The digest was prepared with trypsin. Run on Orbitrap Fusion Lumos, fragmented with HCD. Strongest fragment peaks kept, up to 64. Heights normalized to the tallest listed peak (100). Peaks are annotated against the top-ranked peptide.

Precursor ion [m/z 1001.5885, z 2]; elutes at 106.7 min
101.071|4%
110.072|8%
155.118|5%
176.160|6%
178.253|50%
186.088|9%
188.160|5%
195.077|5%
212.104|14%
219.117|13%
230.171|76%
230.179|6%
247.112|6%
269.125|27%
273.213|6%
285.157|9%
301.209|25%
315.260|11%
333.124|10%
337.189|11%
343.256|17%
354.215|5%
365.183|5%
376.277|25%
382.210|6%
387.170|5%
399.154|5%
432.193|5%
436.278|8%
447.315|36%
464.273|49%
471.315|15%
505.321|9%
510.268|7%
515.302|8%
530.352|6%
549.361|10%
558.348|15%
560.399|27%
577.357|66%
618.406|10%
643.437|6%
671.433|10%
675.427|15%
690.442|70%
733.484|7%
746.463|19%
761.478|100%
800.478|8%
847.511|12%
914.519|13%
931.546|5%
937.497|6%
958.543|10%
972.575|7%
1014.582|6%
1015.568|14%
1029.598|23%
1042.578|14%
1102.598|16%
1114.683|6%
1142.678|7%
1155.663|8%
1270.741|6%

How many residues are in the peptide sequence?
The peptide has 13 residues.

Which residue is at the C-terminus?
It is lysine (K).

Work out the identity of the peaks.
376.277,y1
505.321,y2
618.406,y3
746.463,y4
847.511,y5
343.256,b1
471.315,b2
558.348,b3
671.433,b4
800.478,b5
914.519,b6
1042.578,b7
1155.663,b8
315.260,a1
530.352,a3
643.437,a4
1014.582,a7
101.071,imm(Q)
230.171,whole tag

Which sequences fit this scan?
(tmt)-LQSLENQITQLEK(tmt) (99%)

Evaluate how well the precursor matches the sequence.
A theoretical m/z of 1001.5829 puts the error at +5.6 ppm.

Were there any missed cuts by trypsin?
It has none.

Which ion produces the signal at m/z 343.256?
m/z 343.256 is assigned as b1, that is, the first residue (L), charge 1+.